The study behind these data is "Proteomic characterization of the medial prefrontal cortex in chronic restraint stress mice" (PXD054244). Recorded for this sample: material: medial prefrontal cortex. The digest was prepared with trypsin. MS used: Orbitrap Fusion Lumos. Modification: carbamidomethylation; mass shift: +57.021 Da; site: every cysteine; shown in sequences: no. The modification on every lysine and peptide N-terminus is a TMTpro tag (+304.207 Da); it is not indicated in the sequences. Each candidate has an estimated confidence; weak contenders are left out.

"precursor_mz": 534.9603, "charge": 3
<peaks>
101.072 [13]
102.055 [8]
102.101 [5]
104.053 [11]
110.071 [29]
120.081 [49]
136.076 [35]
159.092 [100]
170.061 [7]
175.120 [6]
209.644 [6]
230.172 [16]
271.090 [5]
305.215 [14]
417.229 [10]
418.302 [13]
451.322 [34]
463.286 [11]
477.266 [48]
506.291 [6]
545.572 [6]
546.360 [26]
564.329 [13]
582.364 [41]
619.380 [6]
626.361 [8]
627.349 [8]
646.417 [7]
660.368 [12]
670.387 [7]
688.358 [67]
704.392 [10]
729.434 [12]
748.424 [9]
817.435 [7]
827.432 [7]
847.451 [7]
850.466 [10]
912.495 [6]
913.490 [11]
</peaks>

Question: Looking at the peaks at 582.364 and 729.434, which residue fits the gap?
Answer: For a gap of 147.070, the match is phenylalanine (F), with residue mass 147.068.

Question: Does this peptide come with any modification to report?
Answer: No, none to report.

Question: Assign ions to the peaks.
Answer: 104.053 [imm(M)], 120.081 [imm(F)], 159.092 [imm(W)], 305.215 [cleaved tag], 451.322 [y(1)], 477.266 [b(2)], 582.364 [y(2)], 660.368 [a(4)], 688.358 [b(4)], 729.434 [y(3)]

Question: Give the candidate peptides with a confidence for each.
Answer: {"GDPNWFMK": 0.98}